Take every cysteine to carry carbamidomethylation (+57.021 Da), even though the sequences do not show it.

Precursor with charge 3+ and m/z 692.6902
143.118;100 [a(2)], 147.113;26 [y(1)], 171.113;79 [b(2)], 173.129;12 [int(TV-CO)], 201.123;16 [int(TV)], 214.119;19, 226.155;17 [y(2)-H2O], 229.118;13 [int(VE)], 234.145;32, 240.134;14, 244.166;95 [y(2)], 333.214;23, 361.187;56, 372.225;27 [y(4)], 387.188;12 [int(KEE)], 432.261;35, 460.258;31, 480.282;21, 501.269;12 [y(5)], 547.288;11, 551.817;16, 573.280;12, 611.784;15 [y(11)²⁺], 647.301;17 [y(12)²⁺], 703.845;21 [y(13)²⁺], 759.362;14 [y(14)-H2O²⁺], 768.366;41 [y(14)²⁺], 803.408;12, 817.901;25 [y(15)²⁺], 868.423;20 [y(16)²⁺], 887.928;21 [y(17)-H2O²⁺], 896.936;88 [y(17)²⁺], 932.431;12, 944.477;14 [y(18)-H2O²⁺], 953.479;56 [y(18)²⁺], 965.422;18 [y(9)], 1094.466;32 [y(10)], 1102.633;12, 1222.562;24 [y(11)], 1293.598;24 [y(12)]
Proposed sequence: AVIGTVELAKEEM(+31.99)TAEGAPK 85%
PTMs: dioxidation on M13; Elemental formula: C88H150N22O33S; Calculated monoisotopic mass: 2075.0456 Da; Mass error: +1.5 ppm; Share of listed intensity explained: 73%; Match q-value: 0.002; Species: Ectocarpus siliculosus; Residues whose order the peaks leave open: A1-V2, E12-A15, G17-A18

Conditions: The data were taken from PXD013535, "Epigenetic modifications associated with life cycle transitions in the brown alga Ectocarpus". Taxon: Ectocarpus siliculosus. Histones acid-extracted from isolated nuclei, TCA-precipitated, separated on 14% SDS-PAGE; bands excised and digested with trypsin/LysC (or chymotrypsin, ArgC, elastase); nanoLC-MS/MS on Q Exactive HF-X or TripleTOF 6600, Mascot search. Sample details: strain: Ec32; material: histones from isolated nuclei; extract: acid-extracted histones, SDS-PAGE gel band, protease digest. Enzyme: trypsin. Acquired on Q Exactive HF-X with HCD.